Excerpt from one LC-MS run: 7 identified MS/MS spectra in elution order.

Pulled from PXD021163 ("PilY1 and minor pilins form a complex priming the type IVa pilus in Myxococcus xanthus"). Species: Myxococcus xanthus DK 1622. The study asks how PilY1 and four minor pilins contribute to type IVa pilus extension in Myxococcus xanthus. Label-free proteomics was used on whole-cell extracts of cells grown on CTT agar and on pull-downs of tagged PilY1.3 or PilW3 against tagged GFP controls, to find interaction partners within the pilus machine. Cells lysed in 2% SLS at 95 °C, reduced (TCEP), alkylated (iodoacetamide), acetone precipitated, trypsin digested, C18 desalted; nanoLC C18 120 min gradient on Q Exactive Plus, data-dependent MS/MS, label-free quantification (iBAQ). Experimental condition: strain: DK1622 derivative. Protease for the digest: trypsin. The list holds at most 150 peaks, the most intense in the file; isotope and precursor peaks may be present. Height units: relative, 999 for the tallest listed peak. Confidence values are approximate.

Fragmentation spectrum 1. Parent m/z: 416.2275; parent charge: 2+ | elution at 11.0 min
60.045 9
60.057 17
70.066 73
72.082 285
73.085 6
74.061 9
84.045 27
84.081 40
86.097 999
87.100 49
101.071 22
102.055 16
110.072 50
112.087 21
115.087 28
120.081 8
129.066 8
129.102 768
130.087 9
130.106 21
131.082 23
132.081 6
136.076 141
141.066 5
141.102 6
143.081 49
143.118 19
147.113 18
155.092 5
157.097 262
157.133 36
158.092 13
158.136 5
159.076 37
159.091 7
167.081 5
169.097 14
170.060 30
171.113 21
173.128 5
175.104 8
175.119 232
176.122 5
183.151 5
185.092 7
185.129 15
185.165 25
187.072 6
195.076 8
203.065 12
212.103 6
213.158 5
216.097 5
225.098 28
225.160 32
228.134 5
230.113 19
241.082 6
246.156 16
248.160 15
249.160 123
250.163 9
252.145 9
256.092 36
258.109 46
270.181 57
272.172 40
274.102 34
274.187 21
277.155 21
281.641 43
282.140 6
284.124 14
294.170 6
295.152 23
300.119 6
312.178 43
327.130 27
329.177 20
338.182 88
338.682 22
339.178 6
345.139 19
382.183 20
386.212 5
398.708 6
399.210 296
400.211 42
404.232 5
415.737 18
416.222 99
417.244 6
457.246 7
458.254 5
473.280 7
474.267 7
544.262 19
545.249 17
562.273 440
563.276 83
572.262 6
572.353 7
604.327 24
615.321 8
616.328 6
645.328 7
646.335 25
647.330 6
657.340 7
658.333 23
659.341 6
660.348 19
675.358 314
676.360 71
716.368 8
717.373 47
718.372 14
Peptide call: GVLYSHR
Reliability: secure
Also possible: none close
Modified residues: none; Monoisotopic mass: 830.4399 Da; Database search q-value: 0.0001
Explained peaks:
  60.05 immonium S
  72.08 immonium V
  73.09 immonium V M+1
  86.10 immonium L/I
  87.10 immonium L/I M+1
  110.07 immonium H
  112.09 immonium R-NH3
  129.10 a2
  130.11 a2 M+1
  136.08 immonium Y
  157.10 b2
  158.09 y1-NH3
  175.12 y1
  176.12 y1 M+1
  185.17 int. VL-CO
  213.16 int. VL
  225.10 int. SH
  249.16 int. LY-CO
  250.16 int. LY-CO M+1
  270.18 b3
  277.16 int. LY
  281.64 y4(2+)
  282.14 y4(2+) M+1
  294.17 y2-H2O
  295.15 y2-NH3
  312.18 y2
  338.18 y5(2+)
  338.68 y5(2+) M+1
  382.18 y3-NH3
  399.21 y3
  400.21 y3 M+1
  544.26 y4-H2O
  545.25 y4-NH3
  562.27 y4
  563.28 y4 M+1
  657.34 b6
  658.33 y5-NH3
  659.34 y5-NH3 M+1
  675.36 y5
  676.36 y5 M+1

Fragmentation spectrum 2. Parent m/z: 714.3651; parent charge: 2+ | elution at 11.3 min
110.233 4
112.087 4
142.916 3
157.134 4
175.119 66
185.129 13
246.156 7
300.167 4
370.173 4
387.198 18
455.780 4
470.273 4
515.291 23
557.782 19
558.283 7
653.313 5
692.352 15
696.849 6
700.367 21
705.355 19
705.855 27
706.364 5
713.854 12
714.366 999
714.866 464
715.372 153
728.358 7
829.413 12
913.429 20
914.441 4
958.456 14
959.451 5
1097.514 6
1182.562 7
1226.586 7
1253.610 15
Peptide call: IAEREEANPTAAR
Reliability: secure
Also possible: none close
Modified residues: none; Monoisotopic mass: 1426.7165 Da; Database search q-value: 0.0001
Explained peaks:
  112.09 immonium R-NH3
  157.13 a2
  175.12 y1
  185.13 b2
  246.16 y2
  300.17 y3-NH3
  470.27 b4
  515.29 y5
  557.78 y10(2+)
  558.28 y10(2+) M+1
  700.37 y7
  705.36 prec-H2O(2+)
  705.86 prec-NH3(2+)
  714.37 prec(2+)
  714.87 prec(2+) M+1
  715.37 prec(2+) M+2
  728.36 b6
  829.41 y8
  913.43 b8
  958.46 y9
  959.45 y9 M+1
  1097.51 y10-NH3
  1182.56 b11
  1226.59 y11-NH3
  1253.61 b12

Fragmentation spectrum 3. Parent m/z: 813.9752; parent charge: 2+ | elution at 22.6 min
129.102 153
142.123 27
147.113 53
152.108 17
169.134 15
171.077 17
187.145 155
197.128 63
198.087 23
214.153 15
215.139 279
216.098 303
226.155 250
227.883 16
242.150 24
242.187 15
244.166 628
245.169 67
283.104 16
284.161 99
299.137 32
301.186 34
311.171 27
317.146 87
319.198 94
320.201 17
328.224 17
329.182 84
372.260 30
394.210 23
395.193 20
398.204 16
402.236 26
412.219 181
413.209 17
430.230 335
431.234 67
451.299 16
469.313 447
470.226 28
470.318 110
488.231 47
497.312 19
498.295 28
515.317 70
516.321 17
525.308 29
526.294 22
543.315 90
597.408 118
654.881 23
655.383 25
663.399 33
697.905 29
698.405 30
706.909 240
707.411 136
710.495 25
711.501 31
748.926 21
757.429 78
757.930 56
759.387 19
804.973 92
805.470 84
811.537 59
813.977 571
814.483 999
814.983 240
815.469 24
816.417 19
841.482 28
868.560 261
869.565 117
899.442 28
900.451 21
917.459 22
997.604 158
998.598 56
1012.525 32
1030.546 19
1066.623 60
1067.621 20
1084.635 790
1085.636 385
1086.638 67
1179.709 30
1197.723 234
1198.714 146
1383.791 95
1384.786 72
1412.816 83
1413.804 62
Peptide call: LTSQISEGTLKPKPK
Reliability: secure
Also possible: none close
Modified residues: none; Monoisotopic mass: 1625.9352 Da; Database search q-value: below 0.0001
Explained peaks:
  129.10 y1-H2O
  147.11 y1
  187.15 a2
  197.13 b2-H2O
  198.09 int. SQ-H2O
  214.15 int. QI-CO
  215.14 b2
  216.10 int. SQ
  226.16 y2-H2O
  242.15 int. QI
  242.19 int. LK
  244.17 y2
  245.17 y2 M+1
  284.16 b3-H2O
  299.14 int. TSQ-H2O
  311.17 int. SQI-H2O
  317.15 int. TSQ
  329.18 int. SQI
  372.26 y3
  402.24 a4
  412.22 b4-H2O
  413.21 b4-NH3
  430.23 b4
  431.23 b4 M+1
  469.31 y4
  470.32 y4 M+1
  515.32 a5
  516.32 a5 M+1
  525.31 b5-H2O
  526.29 b5-NH3
  543.32 b5
  597.41 y5
  654.88 y12-NH3(2+)
  655.38 y12-NH3(2+) M+1
  663.40 y12(2+)
  697.91 y13-H2O(2+)
  698.41 y13-NH3(2+)
  706.91 y13(2+)
  707.41 y13(2+) M+1
  710.50 y6
  748.93 y14-NH3(2+)
  757.43 y14(2+)
  757.93 y14(2+) M+1
  759.39 b7
  804.97 prec-H2O(2+)
  805.47 prec-H2O(2+) M+1
  811.54 y7
  813.98 prec(2+)
  814.48 prec(2+) M+1
  814.98 prec(2+) M+2
  816.42 b8
  868.56 y8
  869.57 y8 M+1
  899.44 b9-H2O
  900.45 b9-H2O M+1
  917.46 b9
  997.60 y9
  998.60 y9 M+1
  1012.53 b10-H2O
  1030.55 b10
  1066.62 y10-H2O
  1067.62 y10-H2O M+1
  1084.64 y10
  1085.64 y10 M+1
  1086.64 y10 M+2
  1179.71 y11-H2O
  1197.72 y11
  1383.79 b13
  1384.79 b13 M+1
  1412.82 y13

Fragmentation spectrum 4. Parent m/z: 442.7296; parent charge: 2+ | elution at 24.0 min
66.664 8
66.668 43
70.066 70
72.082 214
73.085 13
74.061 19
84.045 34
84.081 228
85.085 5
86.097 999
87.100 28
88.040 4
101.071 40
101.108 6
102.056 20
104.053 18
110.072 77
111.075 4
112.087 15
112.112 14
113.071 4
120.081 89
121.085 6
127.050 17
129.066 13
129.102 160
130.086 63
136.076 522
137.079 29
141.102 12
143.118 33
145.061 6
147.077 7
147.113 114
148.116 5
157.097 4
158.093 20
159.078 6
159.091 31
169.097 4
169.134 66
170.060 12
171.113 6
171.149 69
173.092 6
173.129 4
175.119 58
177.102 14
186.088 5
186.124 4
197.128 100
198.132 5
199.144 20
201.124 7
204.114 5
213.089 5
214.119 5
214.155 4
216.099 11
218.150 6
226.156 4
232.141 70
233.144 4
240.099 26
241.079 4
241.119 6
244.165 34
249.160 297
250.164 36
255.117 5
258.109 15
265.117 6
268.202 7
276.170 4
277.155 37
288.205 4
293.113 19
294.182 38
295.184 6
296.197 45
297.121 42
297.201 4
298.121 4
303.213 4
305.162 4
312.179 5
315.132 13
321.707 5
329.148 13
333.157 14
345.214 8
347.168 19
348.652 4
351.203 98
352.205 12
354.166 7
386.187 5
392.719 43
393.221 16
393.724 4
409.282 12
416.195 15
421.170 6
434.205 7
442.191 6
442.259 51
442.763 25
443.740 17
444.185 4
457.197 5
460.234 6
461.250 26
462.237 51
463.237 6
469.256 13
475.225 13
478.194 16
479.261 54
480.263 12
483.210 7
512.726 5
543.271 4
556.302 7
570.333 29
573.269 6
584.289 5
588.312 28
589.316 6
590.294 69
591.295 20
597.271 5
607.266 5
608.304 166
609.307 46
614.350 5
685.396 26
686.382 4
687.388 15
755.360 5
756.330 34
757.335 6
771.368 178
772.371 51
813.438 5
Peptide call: LYEQGFK
Reliability: secure
Also possible: none close
Modified residues: none; Monoisotopic mass: 883.4440 Da; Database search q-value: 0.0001
Explained peaks:
  84.05 immonium E-H2O
  84.08 immonium K-NH3
  85.09 immonium K-NH3 M+1
  86.10 immonium L/I
  87.10 immonium L/I M+1
  101.07 immonium Q
  101.11 immonium K
  102.06 immonium E
  120.08 immonium F
  121.09 immonium F M+1
  129.10 y1-H2O
  130.09 y1-NH3
  136.08 immonium Y
  137.08 immonium Y M+1
  147.11 y1
  148.12 y1 M+1
  158.09 int. QG-CO
  186.09 int. QG
  240.10 int. EQ-H2O
  249.16 a2
  250.16 a2 M+1
  258.11 int. EQ
  265.12 int. YE-CO
  276.17 y2-H2O
  277.16 b2
  293.11 int. YE
  294.18 y2
  295.18 y2 M+1
  297.12 int. EQG-H2O
  298.12 int. EQG-H2O M+1
  315.13 int. EQG
  333.16 int. QGF
  351.20 y3
  352.21 y3 M+1
  386.19 y6(2+)
  421.17 int. YEQ
  461.25 y4-H2O
  462.24 y4-NH3
  463.24 y4-NH3 M+1
  478.19 int. YEQG
  479.26 y4
  480.26 y4 M+1
  573.27 b5-H2O
  590.29 y5-H2O
  591.30 y5-H2O M+1
  608.30 y5
  609.31 y5 M+1
  771.37 y6
  772.37 y6 M+1

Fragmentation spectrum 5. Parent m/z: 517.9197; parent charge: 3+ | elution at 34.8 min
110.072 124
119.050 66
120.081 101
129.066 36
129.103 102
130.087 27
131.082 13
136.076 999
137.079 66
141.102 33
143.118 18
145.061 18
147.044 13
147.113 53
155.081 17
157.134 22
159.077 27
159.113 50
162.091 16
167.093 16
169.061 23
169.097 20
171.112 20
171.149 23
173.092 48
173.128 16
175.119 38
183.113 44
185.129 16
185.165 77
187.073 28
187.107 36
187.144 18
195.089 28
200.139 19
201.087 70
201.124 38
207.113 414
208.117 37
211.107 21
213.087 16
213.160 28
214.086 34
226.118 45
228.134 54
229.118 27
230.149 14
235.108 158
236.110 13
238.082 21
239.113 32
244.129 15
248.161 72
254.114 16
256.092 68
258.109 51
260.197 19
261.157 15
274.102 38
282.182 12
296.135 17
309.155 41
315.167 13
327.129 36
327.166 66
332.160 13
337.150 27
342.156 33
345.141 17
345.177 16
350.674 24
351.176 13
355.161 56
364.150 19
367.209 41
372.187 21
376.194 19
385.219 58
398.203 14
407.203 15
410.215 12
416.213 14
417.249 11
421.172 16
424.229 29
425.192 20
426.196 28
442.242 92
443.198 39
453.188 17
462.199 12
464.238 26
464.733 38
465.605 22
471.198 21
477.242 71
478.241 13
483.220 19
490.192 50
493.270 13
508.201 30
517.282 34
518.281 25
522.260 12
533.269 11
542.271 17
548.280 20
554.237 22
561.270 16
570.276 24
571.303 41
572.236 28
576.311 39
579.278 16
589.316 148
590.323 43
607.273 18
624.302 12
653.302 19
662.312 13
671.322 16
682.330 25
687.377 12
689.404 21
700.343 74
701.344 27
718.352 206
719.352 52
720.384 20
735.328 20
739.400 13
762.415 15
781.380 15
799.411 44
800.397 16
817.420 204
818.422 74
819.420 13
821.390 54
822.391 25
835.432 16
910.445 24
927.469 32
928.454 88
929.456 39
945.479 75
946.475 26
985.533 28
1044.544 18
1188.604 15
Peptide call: YAEGSVQVEFGHTK
Reliability: secure
Also possible: none close
Modified residues: none; Monoisotopic mass: 1550.7365 Da; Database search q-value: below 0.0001
Explained peaks:
  110.07 immonium H
  120.08 immonium F
  129.10 y1-H2O
  130.09 y1-NH3
  136.08 immonium Y
  137.08 immonium Y M+1
  145.06 int. GS
  147.11 y1
  159.08 int. EG-CO
  159.11 int. SV-CO
  167.09 int. GH-CO
  169.06 int. EG-H2O
  169.10 int. SV-H2O
  173.09 int. AE-CO
  187.07 int. EG
  187.11 int. SV
  195.09 int. GH
  200.14 int. VQ-CO
  201.09 int. AE
  201.12 int. VE-CO
  207.11 a2
  208.12 a2 M+1
  211.11 int. VE-H2O
  226.12 int. GSV-H2O
  228.13 int. VQ
  229.12 int. VE
  230.15 y2-H2O
  235.11 b2
  236.11 b2 M+1
  239.11 int. HT
  244.13 int. GSV
  248.16 y2
  256.09 int. EGS-H2O
  258.11 int. AEG
  274.10 int. EGS
  296.14 int. GHT
  315.17 int. SVQ
  342.16 int. FGH
  345.14 int. AEGS
  350.67 y6-H2O(2+)
  351.18 y6-H2O(2+) M+1
  364.15 b3
  367.21 y3-H2O
  372.19 int. GSVQ
  385.22 y3
  421.17 b4
  424.23 y4-H2O
  442.24 y4
  464.24 y8-H2O(2+)
  464.73 y8-NH3(2+)
  471.20 int. EFGH
  490.19 b5-H2O
  508.20 b5
  571.30 y5-H2O
  579.28 a6
  607.27 b6
  700.34 y6-H2O
  701.34 y6-H2O M+1
  718.35 y6
  719.35 y6 M+1
  735.33 b7
  799.41 y7-H2O
  800.40 y7-NH3
  817.42 y7
  818.42 y7 M+1
  819.42 y7 M+2
  927.47 y8-H2O
  928.45 y8-NH3
  929.46 y8-NH3 M+1
  945.48 y8
  946.48 y8 M+1
  1044.54 y9
  1188.60 y11

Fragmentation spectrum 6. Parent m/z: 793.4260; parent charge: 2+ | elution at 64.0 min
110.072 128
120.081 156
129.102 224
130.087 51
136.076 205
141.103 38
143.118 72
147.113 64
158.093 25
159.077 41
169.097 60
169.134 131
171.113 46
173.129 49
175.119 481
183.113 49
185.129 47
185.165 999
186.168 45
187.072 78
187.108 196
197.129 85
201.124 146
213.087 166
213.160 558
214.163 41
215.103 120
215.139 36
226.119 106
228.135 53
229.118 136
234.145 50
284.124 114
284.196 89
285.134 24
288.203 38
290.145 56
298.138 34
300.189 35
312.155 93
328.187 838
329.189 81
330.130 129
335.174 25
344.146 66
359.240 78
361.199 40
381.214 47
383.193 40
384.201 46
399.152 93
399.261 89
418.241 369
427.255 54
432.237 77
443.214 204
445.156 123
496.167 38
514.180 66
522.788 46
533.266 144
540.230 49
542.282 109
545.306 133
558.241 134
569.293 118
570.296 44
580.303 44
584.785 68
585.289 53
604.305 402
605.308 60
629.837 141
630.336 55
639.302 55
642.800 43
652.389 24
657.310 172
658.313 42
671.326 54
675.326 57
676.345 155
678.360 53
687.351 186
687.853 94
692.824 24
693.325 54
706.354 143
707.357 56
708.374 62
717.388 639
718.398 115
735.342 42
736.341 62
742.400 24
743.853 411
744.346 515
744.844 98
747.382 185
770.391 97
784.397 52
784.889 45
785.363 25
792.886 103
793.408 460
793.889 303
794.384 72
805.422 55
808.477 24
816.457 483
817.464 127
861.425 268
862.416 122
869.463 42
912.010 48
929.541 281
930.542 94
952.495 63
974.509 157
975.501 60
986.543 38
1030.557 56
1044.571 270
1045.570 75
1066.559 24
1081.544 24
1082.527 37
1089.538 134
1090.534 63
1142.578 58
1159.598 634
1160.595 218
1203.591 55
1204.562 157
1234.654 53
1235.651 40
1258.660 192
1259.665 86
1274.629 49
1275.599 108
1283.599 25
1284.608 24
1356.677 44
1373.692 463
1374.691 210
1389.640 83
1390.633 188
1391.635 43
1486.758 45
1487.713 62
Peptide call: VLDVDDLVIADKDR
Reliability: secure
Also possible: none close
Modified residues: none; Monoisotopic mass: 1584.8359 Da; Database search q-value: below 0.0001
Explained peaks:
  158.09 y1-NH3
  159.08 int. AD-CO
  175.12 y1
  185.13 int. IA
  185.17 a2
  186.17 a2 M+1
  187.07 int. AD
  187.11 int. DV-CO
  201.12 int. LD-CO
  213.16 b2
  214.16 b2 M+1
  215.10 int. DV
  229.12 int. LD
  284.20 int. VIA
  290.15 y2
  300.19 a3
  328.19 b3
  329.19 b3 M+1
  330.13 int. DVD
  344.15 int. DDL
  399.26 a4
  418.24 y3
  427.26 b4
  443.21 int. LDVD
  445.16 int. DVDD
  522.79 y9(2+)
  533.27 y4
  542.28 b5
  580.30 y10(2+)
  604.31 y5
  605.31 y5 M+1
  629.84 y11(2+)
  630.34 y11(2+) M+1
  639.30 b6-H2O
  657.31 b6
  658.31 b6 M+1
  687.35 y12(2+)
  687.85 y12(2+) M+1
  717.39 y6
  718.40 y6 M+1
  742.40 a7
  770.39 b7
  816.46 y7
  817.46 y7 M+1
  869.46 b8
  929.54 y8
  930.54 y8 M+1
  1044.57 y9
  1045.57 y9 M+1
  1142.58 y10-NH3
  1159.60 y10
  1160.60 y10 M+1
  1258.66 y11
  1259.67 y11 M+1
  1373.69 y12
  1374.69 y12 M+1
Likely interfering peptide: VPDANDLNAMGEALR (2+, m/z 793.38): b2 197.13, y2 288.20, b3 312.16, y3 359.24, b4 383.19, y5 545.31, y6 676.35, y7 747.38, y8 861.43, y9 974.51, y10 1089.54, y13 1389.64

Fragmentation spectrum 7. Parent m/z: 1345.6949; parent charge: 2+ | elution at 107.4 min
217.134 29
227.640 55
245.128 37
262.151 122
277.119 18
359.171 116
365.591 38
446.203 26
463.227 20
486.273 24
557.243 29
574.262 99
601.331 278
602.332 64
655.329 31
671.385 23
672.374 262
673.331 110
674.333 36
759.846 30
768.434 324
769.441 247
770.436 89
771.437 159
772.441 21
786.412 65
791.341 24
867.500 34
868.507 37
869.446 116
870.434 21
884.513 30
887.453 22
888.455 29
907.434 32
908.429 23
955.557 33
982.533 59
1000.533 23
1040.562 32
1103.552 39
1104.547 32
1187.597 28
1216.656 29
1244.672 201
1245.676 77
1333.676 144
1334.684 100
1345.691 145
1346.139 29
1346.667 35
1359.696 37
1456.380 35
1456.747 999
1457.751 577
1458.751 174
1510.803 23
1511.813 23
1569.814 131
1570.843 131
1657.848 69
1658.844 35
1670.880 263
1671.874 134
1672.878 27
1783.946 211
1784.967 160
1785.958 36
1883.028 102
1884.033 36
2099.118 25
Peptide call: AYPFNSQVLTLPDGTMAIVAPIESR
Reliability: secure
Also possible: none close
Modified residues: none; Monoisotopic mass: 2689.3785 Da; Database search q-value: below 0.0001
Explained peaks:
  245.13 y2-NH3
  262.15 y2
  359.17 int. PFN
  446.20 int. PFNS
  486.27 y4-H2O
  574.26 int. PFNSQ
  601.33 y5
  602.33 y5 M+1
  672.37 y6
  673.33 int. PFNSQV
  674.33 int. PFNSQV M+1
  771.44 y7
  772.44 y7 M+1
  791.34 b7-NH3
  867.50 y8-NH3
  868.51 y8-NH3 M+1
  884.51 y8
  907.43 b8
  955.56 y9
  1040.56 y20-H2O(2+)
  1103.55 b10-H2O
  1104.55 b10-H2O M+1
  1244.67 y12
  1245.68 y12 M+1
  1345.69 prec(2+)
  1359.70 y13
  1456.75 y14
  1457.75 y14 M+1
  1458.75 y14 M+2
  1670.88 y16
  1671.87 y16 M+1
  1672.88 y16 M+2
  1883.03 y18
  1884.03 y18 M+1